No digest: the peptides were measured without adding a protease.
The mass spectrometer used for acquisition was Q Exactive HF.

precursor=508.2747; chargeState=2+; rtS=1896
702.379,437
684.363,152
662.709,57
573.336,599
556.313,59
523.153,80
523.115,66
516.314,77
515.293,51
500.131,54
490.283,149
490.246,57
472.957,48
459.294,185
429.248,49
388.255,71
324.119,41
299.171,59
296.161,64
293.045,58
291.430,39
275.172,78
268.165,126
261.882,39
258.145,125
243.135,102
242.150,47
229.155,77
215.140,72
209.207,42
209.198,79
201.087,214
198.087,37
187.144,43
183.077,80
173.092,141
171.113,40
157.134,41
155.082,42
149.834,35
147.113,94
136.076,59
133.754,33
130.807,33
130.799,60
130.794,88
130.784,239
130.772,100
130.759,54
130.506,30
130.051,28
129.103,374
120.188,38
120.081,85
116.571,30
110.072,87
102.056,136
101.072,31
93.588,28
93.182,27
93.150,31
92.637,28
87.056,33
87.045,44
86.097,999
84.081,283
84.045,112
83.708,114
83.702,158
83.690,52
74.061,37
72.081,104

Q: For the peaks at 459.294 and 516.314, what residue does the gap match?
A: Measured gap 57.020 versus residue mass 57.021: a match to glycine (G).

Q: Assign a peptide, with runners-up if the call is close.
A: EAIEGGALQK (confidence 99%)

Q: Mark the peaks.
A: 84.045 imm. E-H2O; 84.081 imm. K-NH3; 86.097 imm. L/I; 101.072 imm. Q; 102.056 a(1); 129.103 y(1)-H2O; 147.113 y(1); 173.092 a(2); 183.077 b(2)-H2O; 201.087 b(2); 215.140 internal IE-CO; 242.150 internal LQ; 243.135 internal IE; 258.145 y(2)-NH3; 275.172 y(2); 296.161 b(3)-H2O; 299.171 internal GGAL; 388.255 y(3); 459.294 y(4); 516.314 y(5); 556.313 y(6)-NH3; 573.336 y(6); 684.363 y(7)-H2O; 702.379 y(7)

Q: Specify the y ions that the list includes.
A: y1, y2, y3, y4, y5, y6 and y7.

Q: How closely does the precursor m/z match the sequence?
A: Calculated m/z: 508.2746; error: +0.3 ppm.